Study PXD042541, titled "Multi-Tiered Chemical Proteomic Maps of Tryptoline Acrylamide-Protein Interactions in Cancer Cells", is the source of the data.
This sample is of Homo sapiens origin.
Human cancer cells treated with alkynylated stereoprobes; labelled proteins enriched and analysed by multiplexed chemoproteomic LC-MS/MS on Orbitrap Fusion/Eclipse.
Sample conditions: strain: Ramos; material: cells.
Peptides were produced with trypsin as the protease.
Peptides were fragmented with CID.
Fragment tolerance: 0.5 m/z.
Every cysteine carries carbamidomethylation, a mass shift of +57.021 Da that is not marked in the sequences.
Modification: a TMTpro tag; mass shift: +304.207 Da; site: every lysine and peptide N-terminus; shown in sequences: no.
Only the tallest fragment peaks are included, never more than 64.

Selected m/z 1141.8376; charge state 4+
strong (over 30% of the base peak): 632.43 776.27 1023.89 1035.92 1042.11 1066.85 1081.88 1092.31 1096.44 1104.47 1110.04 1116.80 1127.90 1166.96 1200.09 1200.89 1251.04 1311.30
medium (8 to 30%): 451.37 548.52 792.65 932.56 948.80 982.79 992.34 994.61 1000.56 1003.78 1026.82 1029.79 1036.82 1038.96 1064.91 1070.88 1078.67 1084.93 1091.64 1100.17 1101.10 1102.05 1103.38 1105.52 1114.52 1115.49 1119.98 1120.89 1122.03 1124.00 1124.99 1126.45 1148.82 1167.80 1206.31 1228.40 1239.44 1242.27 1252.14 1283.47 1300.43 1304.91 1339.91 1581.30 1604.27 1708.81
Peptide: ICDVGVSLPLDENM(ox)TVTDPEACYIGTEPWKPK selected as M+1
How sure: 0.45
Runners-up: ICDVGVSLPLDEN(deam)M(ox)TVTDPEACYIGTEPWKPK (0.10)
Either deamidation, or the instrument picked a heavier isotope.
Observed mass: 4563.321 Da (M+1 peak)
Peak identities for the first candidate: 451.37 y1 | 548.52 y2 | 1166.96 y4 | 776.27 y8²⁺ | 1029.79 y12²⁺ | 1251.04 y16²⁺ | 1300.43 y17²⁺ | 1708.81 y24²⁺ | 1206.31 y26³⁺ | 1239.44 y27³⁺ | 792.65 b4 | 948.80 b6 | 1035.92 b7 | 1148.82 b8 | 1023.89 b16-H2O²⁺ | 1036.82 b7 13C | 1167.80 y4 13C